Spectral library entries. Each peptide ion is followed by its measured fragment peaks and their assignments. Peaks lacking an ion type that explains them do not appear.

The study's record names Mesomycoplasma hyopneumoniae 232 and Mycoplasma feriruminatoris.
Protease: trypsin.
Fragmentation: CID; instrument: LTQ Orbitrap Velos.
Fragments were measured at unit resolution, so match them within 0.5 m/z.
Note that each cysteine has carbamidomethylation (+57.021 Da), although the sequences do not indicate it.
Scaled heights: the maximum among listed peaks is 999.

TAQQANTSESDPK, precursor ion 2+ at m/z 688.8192
1134.5; 68 b11 M+1
1133.5; 279 b11
1117.4; 28 b11-NH3 M+1
1116.3; 89 b11-NH3
1115.5; 78 b11-H2O
1077.4; 153 y10 M+1
1076.3; 345 y10
1060.5; 30 y10-NH3 M+1
1059.5; 122 y10-NH3
1018.5; 37 b10
949.5; 146 y9 M+1
948.4; 533 y9
932.4; 35 b9 M+1
931.5; 104 b9
930.4; 38 y9-H2O
913.4; 31 b9-H2O
878.4; 160 y8 M+1
877.4; 561 y8
861.4; 28 y8-NH3 M+1
860.3; 90 y8-NH3
859.4; 63 y8-H2O
764.4; 85 y7 M+1
763.3; 202 y7
715.4; 54 b7
698.3; 31 b7-NH3
663.1; 76 y6 M+1
662.2; 343 y6
614.3; 30 b6
602.9; 517 y11^2
596.3; 31 b6-H2O
593.9; 999 y11-H2O^2
575.3; 159 y5
557.2; 24 y5-H2O
500.2; 131 b5
482.3; 86 b5-H2O
446.2; 105 y4
412.2; 49 b4-NH3
284.1; 22 b3-NH3
244.0; 302 y2
Estimated confidence: confident

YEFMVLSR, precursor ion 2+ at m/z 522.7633
882.5; 12 y7 M+1
881.5; 32 y7
784.4; 17 b6 M+1
783.4; 43 b6
753.4; 281 y6 M+1
752.5; 999 y6
671.4; 20 b5 M+1
670.3; 80 b5
606.3; 53 y5 M+1
605.4; 284 y5
571.2; 48 b4
475.3; 36 y4 M+1
474.3; 250 y4
440.2; 149 b3
375.2; 215 y3
293.1; 360 b2
265.1; 276 a2
262.1; 63 y2
Estimated confidence: confident

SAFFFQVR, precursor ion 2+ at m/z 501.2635
844.5; 94 y6 M+1
843.5; 260 y6
828.5; 14 b7 M+1
827.4; 40 b7
728.3; 27 b6
697.5; 147 y5 M+1
696.4; 523 y5
601.4; 11 b5 M+1
600.3; 51 b5
582.4; 37 b5-H2O
572.3; 21 a5
550.3; 120 y4 M+1
549.4; 642 y4
454.2; 22 b4 M+1
453.2; 147 b4
435.2; 28 b4-H2O
425.2; 82 a4
422.3; 999 y6^2
403.2; 29 y3 M+1
402.2; 155 y3
306.1; 168 b3
274.2; 53 y2
175.1; 29 y1
159.0; 34 b2
Estimated confidence: confident